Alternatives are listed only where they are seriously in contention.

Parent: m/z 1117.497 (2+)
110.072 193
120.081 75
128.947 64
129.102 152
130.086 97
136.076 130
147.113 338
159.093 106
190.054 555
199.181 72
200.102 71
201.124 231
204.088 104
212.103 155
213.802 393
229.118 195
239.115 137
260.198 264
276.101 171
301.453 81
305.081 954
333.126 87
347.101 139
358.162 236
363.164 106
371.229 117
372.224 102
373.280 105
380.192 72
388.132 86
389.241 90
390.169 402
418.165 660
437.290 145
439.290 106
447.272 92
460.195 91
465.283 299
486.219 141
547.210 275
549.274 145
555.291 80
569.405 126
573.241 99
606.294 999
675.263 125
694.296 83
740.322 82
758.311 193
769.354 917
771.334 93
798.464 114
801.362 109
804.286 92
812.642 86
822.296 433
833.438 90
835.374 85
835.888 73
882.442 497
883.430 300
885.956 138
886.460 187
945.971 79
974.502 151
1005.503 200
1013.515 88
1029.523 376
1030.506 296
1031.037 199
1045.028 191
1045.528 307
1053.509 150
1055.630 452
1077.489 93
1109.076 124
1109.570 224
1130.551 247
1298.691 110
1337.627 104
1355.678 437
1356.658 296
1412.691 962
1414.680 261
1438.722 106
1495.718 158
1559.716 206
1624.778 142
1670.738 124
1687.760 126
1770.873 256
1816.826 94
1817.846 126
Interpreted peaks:
147.113  y_1+
260.198  y_2+
389.241  y_3+
549.274  y_4+
606.294  y_5+
769.354  y_6+
882.442  y_7+
1029.523  y_8+
1130.551  y_9+
1355.678  y_11+
1412.691  y_12+
1559.716  y_13+
1687.760  y_14+
1816.826  y_15+
190.054  b_1+
305.081  b_2+
418.165  b_3+
547.210  b_4+
675.263  b_5+
822.296  b_6+
129.102  y_1-H2O+
130.086  y_1-NH3+
371.229  y_3-H2O+
1670.738  y_14-NH3+
835.888  y_14-NH3++
804.286  b_6-H2O+
390.169  a_3+
201.124  internal-DL-CO
229.118  internal-DL
276.101  internal-QM(ox)
333.126  internal-QM(ox)G
347.101  internal-GC(cam)E
358.162  internal-DLE
486.219  internal-DLEQ
120.081  imm(F)
136.076  imm(Y)
Candidates, best first:
* (ac)-M(ox)DLEQM(ox)GPQTFLYGC(cam)ELK - high
Mods: acetylation on the N-terminus, oxidation on M1, oxidation on M6 and carbamidomethylation on C15
Elemental formula: C96H148N22O33S3
Calculated mass: 2232.9741 Da
Intensity explained: 57%
Bond coverage: 16 of 17
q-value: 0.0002
Source protein: Nucleophosmin (npm1a, E7FCU0)
Measured neutral mass: 2232.979 Da

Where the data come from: The sample was obtained from Danio rerio. The sample: material: gastrointestinal tract. Proteins were proteolysed with trypsin. The measurements used Q Exactive HF as the mass spectrometer and HCD for fragmentation.